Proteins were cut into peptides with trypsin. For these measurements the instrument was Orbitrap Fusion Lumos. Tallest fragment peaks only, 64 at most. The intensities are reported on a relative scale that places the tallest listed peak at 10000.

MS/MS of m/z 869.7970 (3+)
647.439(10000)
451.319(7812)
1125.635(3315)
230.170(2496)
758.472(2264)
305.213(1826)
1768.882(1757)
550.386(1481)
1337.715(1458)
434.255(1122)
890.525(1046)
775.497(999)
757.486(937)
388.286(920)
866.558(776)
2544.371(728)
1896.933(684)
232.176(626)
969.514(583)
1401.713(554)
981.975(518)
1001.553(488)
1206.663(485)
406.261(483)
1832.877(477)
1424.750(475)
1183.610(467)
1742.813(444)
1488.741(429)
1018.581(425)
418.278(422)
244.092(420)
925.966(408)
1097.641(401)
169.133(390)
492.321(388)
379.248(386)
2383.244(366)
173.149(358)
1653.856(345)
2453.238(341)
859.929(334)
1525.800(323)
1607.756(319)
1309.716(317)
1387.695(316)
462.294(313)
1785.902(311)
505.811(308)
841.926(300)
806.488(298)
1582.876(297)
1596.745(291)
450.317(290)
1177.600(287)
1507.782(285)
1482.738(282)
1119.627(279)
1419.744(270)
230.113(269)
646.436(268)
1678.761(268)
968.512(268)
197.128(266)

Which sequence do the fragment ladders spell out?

The neutral mass calculated from the precursor m/z 869.7970 and charge 3+ is 2606.369 Da.

With water plus a proton (19.018) as the starting point, the y ladder from the C-terminus reads:
y1 451.319: +432.301 = K(+304.21)
y2 550.386: +99.067 = V
y3 647.439: +97.053 = P
y4 775.497: +128.058 = Q
y5 890.525: +115.028 = D
y6 1018.581: +128.056 = Q
y7 1119.627: +101.046 = T
y8 1206.663: +87.036 = S
y10 1482.738: +276.075 = possibly E + M(+15.99)
Subtract the last y ion from the whole peptide (MH+): 1124.64 = a gap that this step does not resolve

Start at 1.007 (a proton) and follow the b series from the N-terminus:
b1 434.255: +433.248 = E with the terminal +304.21
b2 866.558: +432.303 = K(+304.21)
b 1125.635: +259.077 = a gap that this step does not resolve
b 1401.713: +276.078 = possibly E + M(+15.99)
b 1488.741: +87.028 = S
b 1832.877: +344.136 = a gap that this step does not resolve

Putting the steps together: [+304.2071]-EK[+304.2071]{259.077}{276.078}STQDQPVK[+304.2071]. This is not a full sequence.

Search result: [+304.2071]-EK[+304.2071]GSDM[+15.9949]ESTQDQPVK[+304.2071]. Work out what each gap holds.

259.077: GSD, 259.080 by calculation
276.078: M[+15.9949]E, 276.078 by calculation
Its calculated mass is 2606.368 Da, and the precursor gives 2606.369.

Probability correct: 99%
Peaks accounted for:
647.439  y(3)
451.319  y(1)
1125.635  b(5)
758.472  y(4)-NH3
305.213  whole tag
1768.882  b(11)-CH4SO
550.386  y(2)
1337.715  b(7)-CH4SO
434.255  b(1)
890.525  y(5)
775.497  y(4)
757.486  y(4)-H2O
866.558  b(2)
1896.933  b(12)-CH4SO
1401.713  b(7)
1001.553  y(6)-NH3
1206.663  y(8)
406.261  a(1)
1832.877  b(11)
1424.750  b(8)-CH4SO
1488.741  b(8)
1018.581  y(6)
244.092  internal-QD
1097.641  a(5)
169.133  internal-PV-CO
1653.856  b(10)-CH4SO
1525.800  b(9)-CH4SO
462.294  b(3)++
505.811  b(4)++
1482.738  y(10)
1119.627  y(7)
230.113  internal-TQ
197.128  internal-PV